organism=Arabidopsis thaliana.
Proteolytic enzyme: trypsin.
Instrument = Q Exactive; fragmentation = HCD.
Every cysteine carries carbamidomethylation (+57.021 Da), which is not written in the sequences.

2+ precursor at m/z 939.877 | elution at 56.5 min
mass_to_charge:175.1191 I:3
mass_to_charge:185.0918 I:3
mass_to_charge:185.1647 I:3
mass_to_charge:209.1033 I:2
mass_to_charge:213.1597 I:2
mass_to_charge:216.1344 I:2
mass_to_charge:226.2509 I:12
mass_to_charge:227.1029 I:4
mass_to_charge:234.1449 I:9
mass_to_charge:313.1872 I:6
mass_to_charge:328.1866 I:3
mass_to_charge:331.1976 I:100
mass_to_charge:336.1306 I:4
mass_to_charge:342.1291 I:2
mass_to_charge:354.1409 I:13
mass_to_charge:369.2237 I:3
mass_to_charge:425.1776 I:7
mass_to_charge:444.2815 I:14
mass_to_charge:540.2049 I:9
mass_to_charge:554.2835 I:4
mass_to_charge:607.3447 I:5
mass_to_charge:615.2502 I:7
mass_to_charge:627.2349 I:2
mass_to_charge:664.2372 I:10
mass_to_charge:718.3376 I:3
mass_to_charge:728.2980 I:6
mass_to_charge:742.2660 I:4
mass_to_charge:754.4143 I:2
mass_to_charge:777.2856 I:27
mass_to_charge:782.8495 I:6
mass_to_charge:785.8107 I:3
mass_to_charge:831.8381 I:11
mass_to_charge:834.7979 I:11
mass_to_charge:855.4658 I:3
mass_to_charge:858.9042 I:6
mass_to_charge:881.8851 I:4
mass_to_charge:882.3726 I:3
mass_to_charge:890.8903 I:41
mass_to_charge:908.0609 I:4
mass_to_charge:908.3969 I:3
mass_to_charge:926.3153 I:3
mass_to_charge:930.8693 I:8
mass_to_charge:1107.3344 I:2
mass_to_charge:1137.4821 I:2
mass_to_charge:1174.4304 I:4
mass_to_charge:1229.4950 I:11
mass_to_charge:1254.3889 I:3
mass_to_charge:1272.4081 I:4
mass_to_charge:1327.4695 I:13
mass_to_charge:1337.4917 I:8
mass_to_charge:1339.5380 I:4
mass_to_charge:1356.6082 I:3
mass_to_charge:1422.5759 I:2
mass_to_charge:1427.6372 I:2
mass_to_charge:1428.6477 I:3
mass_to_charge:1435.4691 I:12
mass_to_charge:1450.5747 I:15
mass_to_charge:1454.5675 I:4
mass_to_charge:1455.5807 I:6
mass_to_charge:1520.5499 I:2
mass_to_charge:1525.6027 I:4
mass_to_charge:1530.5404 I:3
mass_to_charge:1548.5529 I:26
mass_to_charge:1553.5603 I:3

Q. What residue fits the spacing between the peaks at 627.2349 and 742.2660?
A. A residue mass of 115.0269, that of aspartate (D), matches the observed gap of 115.0311.

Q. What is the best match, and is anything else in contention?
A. SEHADSDS[Phospho]DTFYIPSK
Posterior probability: 0.99

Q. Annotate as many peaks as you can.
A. y2 = 234.1449 | y3 = 331.1976 | y4 = 444.2815 | y5 = 607.3447 | y6 = 754.4143 | y7 = 855.4658 | y9 = 1137.4821 | y11 = 1339.5380 | y12 = 1454.5675 | y13 = 1525.6027 | y14++ = 831.8381 | b3 = 354.1409 | b4 = 425.1776 | b5 = 540.2049 | b6 = 627.2349 | b7 = 742.2660 | b11 = 1272.4081 | b12 = 1435.4691 | b13 = 1548.5529 | y2-H2O = 216.1344 | y3-H2O = 313.1872 | y13-H3PO4 = 1427.6372 | y14-H3PO4++ = 782.8495 | b3-H2O = 336.1306 | b9-H3PO4 = 926.3153 | b10-H2O = 1107.3344 | b11-H3PO4 = 1174.4304 | b11-H2O = 1254.3889 | b12-H3PO4 = 1337.4917 | b13-H3PO4 = 1450.5747 | b13-H2O = 1530.5404 | a13 = 1520.5499 | p-H3PO4++ = 890.8903 | p-H2O++ = 930.8693 | int(PS) = 185.0918 | int(HA) = 209.1033 | y13-H3PO4 isotope = 1428.6477 | y12 isotope = 1455.5807

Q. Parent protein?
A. Calcium-transporting ATPase 8, plasma membrane-type (ACA8, Q9LF79), residues 22 to 37; number of other genes with the same peptide: 4.

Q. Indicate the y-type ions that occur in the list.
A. y2, y3, y4, y5, y6, y7, y9, y11, y12, y13 and y14.